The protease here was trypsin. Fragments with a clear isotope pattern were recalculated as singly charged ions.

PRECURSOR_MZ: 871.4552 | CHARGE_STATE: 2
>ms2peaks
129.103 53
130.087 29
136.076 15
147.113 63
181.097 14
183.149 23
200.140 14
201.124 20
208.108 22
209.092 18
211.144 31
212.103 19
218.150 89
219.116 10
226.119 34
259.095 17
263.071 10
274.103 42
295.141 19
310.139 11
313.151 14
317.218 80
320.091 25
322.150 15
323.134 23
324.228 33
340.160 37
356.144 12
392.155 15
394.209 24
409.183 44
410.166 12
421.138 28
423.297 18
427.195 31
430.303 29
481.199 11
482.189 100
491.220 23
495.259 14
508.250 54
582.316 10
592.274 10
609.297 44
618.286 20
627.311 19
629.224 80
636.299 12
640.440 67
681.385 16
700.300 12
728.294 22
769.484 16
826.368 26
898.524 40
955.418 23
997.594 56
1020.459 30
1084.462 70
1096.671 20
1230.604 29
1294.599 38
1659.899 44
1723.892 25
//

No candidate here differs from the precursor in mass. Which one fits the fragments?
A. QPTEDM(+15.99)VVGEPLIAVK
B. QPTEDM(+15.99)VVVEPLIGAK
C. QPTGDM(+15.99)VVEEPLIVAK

C: QPTGDM(+15.99)VVEEPLIVAK.

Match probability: 99%
Fragment annotation: 129.103 y(1)-H2O, 130.087 y(1)-NH3, 147.113 y(1), 183.149 internal-PL-CO, 200.140 y(2)-H2O, 201.124 y(2)-NH3, 208.108 b(2)-H2O, 209.092 b(2)-NH3, 211.144 internal-PL, 218.150 y(2), 226.119 b(2), 259.095 internal-EE, 263.071 internal-DM(+15.99), 274.103 internal-TGD, 310.139 b(3)-NH3, 317.218 y(3), 320.091 internal-GDM(+15.99), 324.228 internal-PLI, 356.144 internal-EEP, 421.138 internal-TGDM(+15.99), 423.297 internal-PLIV, 430.303 y(4), 482.189 b(5)-NH3, 629.224 b(6)-NH3, 640.440 y(6), 728.294 b(7)-NH3, 769.484 y(7), 898.524 y(8), 955.418 b(9)-H2O, 997.594 y(9), 1084.462 b(10)-H2O, 1096.671 y(10), 1294.599 b(12)-H2O